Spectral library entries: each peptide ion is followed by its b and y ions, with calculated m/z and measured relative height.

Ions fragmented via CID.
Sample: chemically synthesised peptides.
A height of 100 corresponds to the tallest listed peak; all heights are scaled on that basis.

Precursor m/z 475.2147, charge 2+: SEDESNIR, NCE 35
175.119 [4] (y1) | 217.082 [36] (b2) | 245.143 [3] (y4++)
288.203 [6] (y2) | 309.664 [1] (y5++) | 332.109 [14] (b3)
367.177 [3] (y6++) | 402.246 [6] (y3) | 461.151 [14] (b4)
489.278 [22] (y4) | 548.183 [7] (b5) | 618.321 [14] (y5)
662.226 [1] (b6) | 733.348 [100] (y6) | 775.310 [3] (b7)
862.390 [1] (y7)

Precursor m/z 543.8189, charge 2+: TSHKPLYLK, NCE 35
189.087 [1] (b2) | 260.197 [5] (y2) | 276.150 [1] (b5++)
317.202 [1] (y5++) | 326.146 [11] (b3) | 381.250 [1] (y6++)
414.224 [54] (b7++) | 423.260 [4] (y3) | 449.779 [100] (y7++)
454.241 [10] (b4) | 470.766 [11] (b8++) | 493.295 [12] (y8++)
536.344 [2] (y4) | 551.294 [1] (b5) | 633.397 [46] (y5)
664.378 [2] (b6) | 761.492 [26] (y6) | 827.441 [8] (b7)
898.551 [5] (y7) | 940.525 [18] (b8) | 985.583 [1] (y8)

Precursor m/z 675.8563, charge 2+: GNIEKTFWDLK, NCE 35
260.197 [49] (y2) | 285.156 [9] (b3) | 322.174 [1] (b6++)
375.224 [10] (y3) | 405.213 [1] (y6++) | 414.198 [11] (b4)
469.261 [3] (y7++) | 533.782 [4] (y8++) | 542.293 [5] (b5)
546.261 [3] (b9++) | 561.303 [16] (y4) | 590.324 [32] (y9++)
602.803 [3] (b10++) | 643.341 [16] (b6) | 647.346 [10] (y10++)
708.372 [23] (y5) | 790.409 [10] (b7) | 809.419 [68] (y6)
937.514 [48] (y7) | 976.489 [11] (b8) | 1066.557 [38] (y8)
1091.516 [100] (b9) | 1179.641 [4] (y9) | 1204.600 [21] (b10)

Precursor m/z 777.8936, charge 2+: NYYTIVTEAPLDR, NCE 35
278.114 [3] (b2) | 290.146 [1] (y2) | 403.230 [1] (y3)
441.177 [10] (b3) | 500.283 [100] (y4) | 507.285 [1] (y9++)
542.225 [6] (b4) | 571.320 [77] (y5) | 639.340 [4] (y11++)
655.309 [11] (b5) | 700.362 [30] (y6) | 720.872 [1] (y12++)
754.377 [32] (b6) | 801.410 [60] (y7) | 855.425 [12] (b7)
900.479 [68] (y8) | 984.467 [20] (b8) | 1013.563 [13] (y9)
1055.504 [60] (b9) | 1114.610 [17] (y10) | 1152.557 [1] (b10)
1265.641 [1] (b11) | 1277.674 [12] (y11) | 1380.668 [1] (b12)
1440.737 [1] (y12)

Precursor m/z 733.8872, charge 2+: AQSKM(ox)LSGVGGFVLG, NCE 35
287.135 [1] (b3) | 288.192 [3] (y3) | 410.205 [1] (b8++)
415.230 [2] (b4) | 435.260 [1] (y4) | 488.250 [3] (b10++)
492.282 [2] (y5) | 516.761 [1] (b11++) | 549.303 [22] (y6)
562.265 [5] (b5) | 590.295 [32] (b12++) | 634.339 [7] (y13++)
639.829 [98] (b13++) | 648.372 [6] (y7) | 675.349 [22] (b6)
696.371 [100] (b14++) | 698.369 [4] (y14++) | 705.393 [19] (y8)
762.381 [18] (b7) | 792.425 [14] (y9) | 819.403 [6] (b8)
905.509 [4] (y10) | 918.471 [84] (b9) | 975.493 [10] (b10)
1032.514 [7] (b11) | 1052.544 [3] (y11) | 1179.583 [20] (b12)
1180.639 [10] (y12) | 1267.672 [9] (y13) | 1278.651 [9] (b13)

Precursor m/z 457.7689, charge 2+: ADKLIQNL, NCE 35
132.102 [6] (y1) | 187.071 [10] (b2) | 246.145 [45] (y2)
271.171 [1] (b5++) | 315.166 [8] (b3) | 335.200 [6] (b6++)
374.203 [85] (y3) | 392.222 [100] (b7++) | 422.250 [4] (y7++)
428.250 [23] (b4) | 487.287 [19] (y4) | 541.334 [95] (b5)
600.372 [14] (y5) | 669.393 [76] (b6) | 728.466 [20] (y6)
783.436 [48] (b7) | 843.493 [2] (y7)

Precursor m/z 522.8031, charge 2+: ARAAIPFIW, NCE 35
185.614 [1] (b4++) | 205.097 [36] (y1) | 228.146 [1] (b2)
242.156 [1] (b5++) | 290.682 [1] (b6++) | 299.183 [1] (b3)
318.181 [9] (y2) | 364.216 [2] (b7++) | 370.220 [1] (b4)
420.758 [48] (b8++) | 465.250 [1] (y3) | 483.304 [71] (b5)
562.302 [64] (y4) | 580.357 [1] (b6) | 675.386 [1] (y5)
727.425 [17] (b7) | 746.424 [1] (y6) | 817.461 [1] (y7)
840.509 [100] (b8)

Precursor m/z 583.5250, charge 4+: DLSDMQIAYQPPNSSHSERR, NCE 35
166.114 [1] (y2++) | 175.119 [3] (y1) | 183.103 [2] (y4+++)
228.789 [10] (y5+++) | 229.118 [10] (b2) | 274.151 [1] (y4++)
286.811 [1] (y7+++) | 316.150 [2] (b3) | 331.220 [5] (y2)
357.176 [1] (y9+++) | 386.196 [1] (y6++) | 389.527 [16] (y10+++)
429.712 [2] (y7++) | 431.177 [2] (b4) | 432.213 [1] (y11+++)
460.263 [1] (y3) | 486.568 [17] (y12+++) | 486.734 [17] (y8++)
510.247 [14] (y13+++) | 535.260 [11] (y9++) | 547.941 [8] (y14+++)
562.218 [9] (b5) | 590.627 [2] (y15+++) | 634.308 [5] (y16+++)
647.816 [18] (y11++) | 672.650 [12] (y17+++) | 684.354 [2] (y5)
690.276 [10] (b6) | 701.661 [100] (y18+++) | 729.348 [48] (y12++)
739.355 [2] (y19+++) | 764.866 [26] (y13++) | 771.386 [1] (y6)
803.360 [9] (b7) | 821.408 [8] (y14++) | 858.418 [1] (y7)
874.398 [16] (b8) | 885.438 [1] (y15++) | 892.899 [1] (b16++)
936.415 [1] (b17++) | 972.461 [1] (y8) | 1037.461 [2] (b9)
1051.987 [1] (y18++) | 1069.513 [1] (y9) | 1078.987 [1] (b19++)
1108.529 [1] (y19++) | 1165.519 [2] (b10) | 1166.566 [1] (y10)

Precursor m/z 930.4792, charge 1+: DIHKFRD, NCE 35
290.146 [1] (y2) | 366.177 [1] (b3) | 437.214 [2] (y3)
494.272 [1] (b4) | 565.309 [1] (y4) | 641.341 [15] (b5)
702.368 [4] (y5) | 797.442 [100] (b6) | 815.452 [9] (y6)

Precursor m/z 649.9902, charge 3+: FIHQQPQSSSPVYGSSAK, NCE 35
196.611 [1] (y4++) | 218.150 [1] (y2) | 225.121 [1] (y5++)
261.160 [1] (b2) | 305.182 [1] (y3) | 306.653 [1] (y6++)
356.187 [1] (y7++) | 376.198 [2] (b6++) | 392.214 [2] (y4)
398.219 [3] (b3) | 404.714 [45] (y8++) | 440.227 [22] (b7++)
448.230 [10] (y9++) | 449.235 [12] (y5) | 483.743 [20] (b8++)
491.746 [1] (y10++) | 526.277 [4] (b4) | 527.259 [16] (b9++)
535.262 [5] (y11++) | 570.775 [65] (b10++) | 599.291 [1] (y12++)
612.299 [19] (y6) | 619.302 [4] (b11++) | 654.336 [4] (b5)
668.836 [7] (b12++) | 711.367 [6] (y7) | 750.367 [8] (b13++)
751.389 [3] (b6) | 775.876 [1] (y15++) | 778.878 [3] (b14++)
808.420 [100] (y8) | 844.405 [3] (y16++) | 879.447 [4] (b7)
895.452 [15] (y9) | 901.429 [3] (b17++) | 966.479 [3] (b8)
982.484 [13] (y10) | 1053.511 [3] (b9) | 1069.516 [15] (y11)
1140.543 [13] (b10) | 1197.575 [1] (y12) | 1336.664 [1] (b12)
1422.686 [1] (y14)

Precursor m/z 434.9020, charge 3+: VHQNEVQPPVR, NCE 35
175.119 [3] (y1) | 183.100 [1] (b3++) | 186.124 [1] (y3++)
234.650 [14] (y4++) | 237.135 [1] (b2) | 240.122 [1] (b4++)
274.187 [1] (y2) | 298.679 [11] (y5++) | 304.643 [6] (b5++)
348.214 [3] (y6++) | 354.177 [55] (b6++) | 365.193 [1] (b3)
371.240 [6] (y3) | 418.206 [100] (b7++) | 466.733 [1] (b8++)
468.293 [93] (y4) | 469.756 [2] (y8++) | 479.236 [1] (b4)
515.259 [1] (b9++) | 533.786 [1] (y9++) | 564.793 [1] (b10++)
596.352 [40] (y5) | 608.279 [17] (b5) | 695.420 [1] (y6)
707.347 [16] (b6) | 835.406 [6] (b7) | 932.458 [1] (b8)
1029.511 [1] (b9)

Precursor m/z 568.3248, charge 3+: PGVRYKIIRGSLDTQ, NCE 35
248.124 [16] (y2) | 254.150 [1] (b3) | 287.161 [1] (b5++)
351.208 [8] (b6++) | 363.151 [2] (y3) | 407.750 [7] (b7++)
410.251 [1] (b4) | 445.241 [1] (y8++) | 464.292 [4] (b8++)
542.343 [14] (b9++) | 573.314 [1] (b5) | 614.370 [5] (b11++)
620.289 [2] (y6) | 670.912 [18] (b12++) | 701.409 [6] (b6)
725.412 [1] (y12++) | 728.425 [100] (b13++) | 774.946 [1] (y13++)
776.390 [2] (y7) | 803.457 [3] (y14++) | 814.493 [1] (b7)
889.474 [2] (y8) | 927.577 [1] (b8) | 1002.558 [1] (y9)
1083.679 [1] (b9) | 1130.653 [1] (y10)

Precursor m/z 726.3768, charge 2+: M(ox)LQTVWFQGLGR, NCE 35
232.140 [13] (y2) | 261.127 [9] (b2) | 339.190 [1] (y6++)
345.224 [4] (y3) | 389.185 [21] (b3) | 402.246 [36] (y4)
432.230 [1] (y7++) | 481.764 [1] (y8++) | 490.233 [10] (b4)
530.305 [21] (y5) | 532.288 [5] (y9++) | 589.301 [43] (b5)
596.317 [18] (y10++) | 677.373 [38] (y6) | 775.381 [16] (b6)
863.452 [100] (y7) | 922.449 [4] (b7) | 962.521 [12] (y8)
1050.508 [7] (b8) | 1063.568 [12] (y9) | 1107.529 [2] (b9)
1191.627 [8] (y10) | 1220.613 [6] (b10) | 1277.635 [1] (b11)
1304.711 [1] (y11)